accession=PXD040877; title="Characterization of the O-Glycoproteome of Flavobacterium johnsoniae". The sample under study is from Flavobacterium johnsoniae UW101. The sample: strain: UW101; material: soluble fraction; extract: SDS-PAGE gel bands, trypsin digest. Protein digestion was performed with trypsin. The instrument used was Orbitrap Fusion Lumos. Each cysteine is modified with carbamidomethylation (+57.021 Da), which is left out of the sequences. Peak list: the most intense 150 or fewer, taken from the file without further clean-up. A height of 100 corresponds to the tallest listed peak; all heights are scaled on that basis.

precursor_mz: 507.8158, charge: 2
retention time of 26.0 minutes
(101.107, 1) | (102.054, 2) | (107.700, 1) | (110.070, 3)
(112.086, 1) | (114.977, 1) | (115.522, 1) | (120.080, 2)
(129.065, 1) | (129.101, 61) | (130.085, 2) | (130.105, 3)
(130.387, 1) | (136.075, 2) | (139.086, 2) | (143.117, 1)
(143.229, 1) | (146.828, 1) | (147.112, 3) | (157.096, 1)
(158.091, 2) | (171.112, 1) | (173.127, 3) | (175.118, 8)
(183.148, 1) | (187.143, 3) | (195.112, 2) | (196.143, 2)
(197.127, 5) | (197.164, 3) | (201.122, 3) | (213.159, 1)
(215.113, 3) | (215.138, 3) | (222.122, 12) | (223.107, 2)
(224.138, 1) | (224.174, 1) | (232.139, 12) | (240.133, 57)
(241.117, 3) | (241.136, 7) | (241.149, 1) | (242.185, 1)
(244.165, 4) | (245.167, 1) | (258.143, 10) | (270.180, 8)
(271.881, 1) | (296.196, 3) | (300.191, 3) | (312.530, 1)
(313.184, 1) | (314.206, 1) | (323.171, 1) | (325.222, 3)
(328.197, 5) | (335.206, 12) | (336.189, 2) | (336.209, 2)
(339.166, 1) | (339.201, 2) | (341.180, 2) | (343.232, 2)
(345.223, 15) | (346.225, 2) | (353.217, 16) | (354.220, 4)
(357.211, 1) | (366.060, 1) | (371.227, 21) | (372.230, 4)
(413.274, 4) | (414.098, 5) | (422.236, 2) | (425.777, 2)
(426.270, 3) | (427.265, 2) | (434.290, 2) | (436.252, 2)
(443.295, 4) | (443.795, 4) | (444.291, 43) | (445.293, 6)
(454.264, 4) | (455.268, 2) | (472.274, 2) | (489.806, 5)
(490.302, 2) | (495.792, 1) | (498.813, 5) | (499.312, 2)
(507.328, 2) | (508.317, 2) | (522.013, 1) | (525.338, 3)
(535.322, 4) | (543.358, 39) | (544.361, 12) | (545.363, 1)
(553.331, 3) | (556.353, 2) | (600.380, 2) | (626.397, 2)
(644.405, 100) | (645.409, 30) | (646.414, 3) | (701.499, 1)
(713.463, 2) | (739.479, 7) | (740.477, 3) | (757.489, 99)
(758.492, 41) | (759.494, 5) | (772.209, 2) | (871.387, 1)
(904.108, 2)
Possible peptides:
1. EKLTVVIGR	99%
Calculated monoisotopic mass: 1013.6233 Da
Mass error: -6.2 ppm
Matched intensity: 77%
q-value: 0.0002
From protein: Phosphomannomutase (Fjoh_4504, A5FBA9)
Residues: 45-53
Taxon: Flavobacterium johnsoniae
Measured neutral mass: 1013.617 Da
Order not shown by the fragments: none
Peak identities: 175.118 = y(1), 232.139 = y(2), 345.223 = y(3), 444.291 = y(4), 543.358 = y(5), 644.405 = y(6), 757.489 = y(7), 443.295 = y(8)++, 258.143 = b(2), 371.227 = b(3), 472.274 = b(4), 158.091 = y(1)-NH3, 215.113 = y(2)-NH3, 328.197 = y(3)-NH3, 427.265 = y(4)-NH3, 626.397 = y(6)-H2O, 739.479 = y(7)-H2O, 434.290 = y(8)-H2O++, 240.133 = b(2)-H2O, 241.117 = b(2)-NH3, 353.217 = b(3)-H2O, 454.264 = b(4)-H2O, 553.331 = b(5)-H2O, 102.054 = a(1), 343.232 = a(3), 498.813 = parent-H2O++, 143.117 = internal IG-CO, 171.112 = internal IG, 173.127 = internal TV-CO, 187.143 = internal LT-CO, 197.127 = internal LT-H2O, 201.122 = internal TV, 213.159 = internal VI, 215.138 = internal LT, 242.185 = internal KL, 270.180 = internal VIG, 296.196 = internal LTV-H2O, 300.191 = internal TVV, 314.206 = internal LTV, 413.274 = internal LTVV, 101.107 = imm K, 112.086 = imm R-NH3, 241.136 = b(2)-H2O M+1, 346.225 = y(3) M+1, 354.220 = b(3)-H2O M+1, 372.230 = b(3) M+1, 443.795 = y(8)++ M+1, 445.293 = y(4) M+1, 455.268 = b(4)-H2O M+1, 499.312 = parent-H2O++ M+1, 544.361 = y(5) M+1, 545.363 = y(5) M+2, 645.409 = y(6) M+1, 646.414 = y(6) M+2, 740.477 = y(7)-H2O M+1, 758.492 = y(7) M+1, 759.494 = y(7) M+2